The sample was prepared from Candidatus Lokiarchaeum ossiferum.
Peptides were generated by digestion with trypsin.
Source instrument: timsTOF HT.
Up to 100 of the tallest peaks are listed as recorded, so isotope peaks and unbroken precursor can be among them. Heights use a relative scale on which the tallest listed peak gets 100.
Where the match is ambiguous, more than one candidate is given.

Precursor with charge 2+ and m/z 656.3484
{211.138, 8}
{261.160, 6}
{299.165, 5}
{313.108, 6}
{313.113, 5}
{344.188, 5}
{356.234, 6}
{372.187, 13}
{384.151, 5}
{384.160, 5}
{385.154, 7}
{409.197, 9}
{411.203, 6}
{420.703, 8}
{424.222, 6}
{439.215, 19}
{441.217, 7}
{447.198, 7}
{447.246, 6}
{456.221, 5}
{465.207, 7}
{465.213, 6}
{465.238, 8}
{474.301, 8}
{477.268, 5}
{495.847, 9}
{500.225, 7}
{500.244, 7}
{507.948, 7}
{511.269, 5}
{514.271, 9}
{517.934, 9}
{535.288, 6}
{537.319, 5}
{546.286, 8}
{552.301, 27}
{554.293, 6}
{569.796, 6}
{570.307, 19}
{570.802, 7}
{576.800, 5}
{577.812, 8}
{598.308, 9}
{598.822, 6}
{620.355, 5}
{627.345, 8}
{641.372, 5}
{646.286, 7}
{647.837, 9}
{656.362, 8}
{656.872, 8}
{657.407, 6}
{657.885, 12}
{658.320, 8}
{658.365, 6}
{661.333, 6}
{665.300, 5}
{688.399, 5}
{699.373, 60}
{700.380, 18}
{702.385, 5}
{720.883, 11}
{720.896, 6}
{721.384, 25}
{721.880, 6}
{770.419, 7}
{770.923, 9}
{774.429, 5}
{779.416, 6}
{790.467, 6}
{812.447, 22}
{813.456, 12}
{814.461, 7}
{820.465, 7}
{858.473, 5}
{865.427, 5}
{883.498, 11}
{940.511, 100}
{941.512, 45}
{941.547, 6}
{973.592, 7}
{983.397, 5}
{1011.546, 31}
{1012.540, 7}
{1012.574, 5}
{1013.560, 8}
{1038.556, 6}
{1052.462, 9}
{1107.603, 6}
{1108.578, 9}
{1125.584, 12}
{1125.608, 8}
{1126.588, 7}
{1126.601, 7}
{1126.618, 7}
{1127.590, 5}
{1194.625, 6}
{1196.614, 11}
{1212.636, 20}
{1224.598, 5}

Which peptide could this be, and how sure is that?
{"VSNAGAIFLYEK": "high"}

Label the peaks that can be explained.
y8 = 940.511, y5 = 699.373, y8+i = 941.512, y9 = 1011.546, y4 = 552.301, y6 = 812.447, y11 = 1212.636, y3 = 439.215, y5+i = 700.380, b4 = 372.187, y6+i = 813.456, y10 = 1125.584, y7 = 883.498, y10-NH3 = 1108.578, y11-NH3²⁺ = 598.308, precursor-NH3²⁺ = 647.837, y10+i = 1126.588, y6+2i = 814.461, y9+i = 1012.540, b6 = 500.244, y10-H2O = 1107.603, y10-H2O²⁺ = 554.293, internal-FLY = 424.222, b5-H2O = 411.203, internal-IF = 261.160, y11-H2O = 1194.625, y10+2i = 1127.590

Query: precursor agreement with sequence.
That is an error of -3.7 ppm, since the calculated m/z is 656.3508.

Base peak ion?
The identity of the m/z 940.511 peak is y8: the last 8 residues (GAIFLYEK), charge 1+.

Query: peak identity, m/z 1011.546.
The ion observed at m/z 1011.546 is y9. It represents the last 9 residues (AGAIFLYEK), charge 1+.

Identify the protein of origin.
N-acetyltransferase domain-containing protein (NEF87_002630, A0ABY6HS57), residues 127 to 138.